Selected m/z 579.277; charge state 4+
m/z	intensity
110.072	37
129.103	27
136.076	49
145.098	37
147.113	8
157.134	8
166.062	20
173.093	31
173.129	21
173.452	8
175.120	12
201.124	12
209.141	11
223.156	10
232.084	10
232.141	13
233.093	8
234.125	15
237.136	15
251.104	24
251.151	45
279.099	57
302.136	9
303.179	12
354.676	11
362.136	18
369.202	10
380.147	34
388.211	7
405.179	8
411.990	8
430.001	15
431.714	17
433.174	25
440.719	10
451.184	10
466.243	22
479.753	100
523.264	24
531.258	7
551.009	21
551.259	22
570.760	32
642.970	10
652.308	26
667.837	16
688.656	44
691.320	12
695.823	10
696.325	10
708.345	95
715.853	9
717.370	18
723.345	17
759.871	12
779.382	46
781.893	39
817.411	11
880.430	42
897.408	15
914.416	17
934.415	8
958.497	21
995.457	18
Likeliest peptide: IHHVLTAHEQGAC(cam)HAADGYAR
Reliability: high
Modified residues: carbamidomethylation on C13 | Monoisotopic mass: 2313.0821 Da | Backbone bonds with an ion: 8 of 20 | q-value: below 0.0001 | Precursor neutral mass: 2313.079 Da | Residues whose order the peaks leave open: L5-H14, A16-D17, G18-A20
Marked peaks: imm. Y 136.076, b2 251.151, y19+++ 688.656, imm. H 110.072, y6 652.308, y20++++ isotope 551.259, y4 466.243, y20++++ 551.009, y7 723.345, y17++ 914.416, y1 175.120, y18+++ 642.970, a2 223.156, b3 388.211, b14+++ 531.258

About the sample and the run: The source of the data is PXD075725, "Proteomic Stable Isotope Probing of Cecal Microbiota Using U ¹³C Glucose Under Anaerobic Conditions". Recorded for this sample: organism: mouse cecal microbiota; treatment: 100% U-13C glucose labelling; medium: deoxygenated M9 medium with 0.3 g/L sodium thioglycolate; setting: anaerobic incubation. The protease here was trypsin. Fragmentation was carried out by HCD, with Orbitrap Fusion Lumos as the instrument.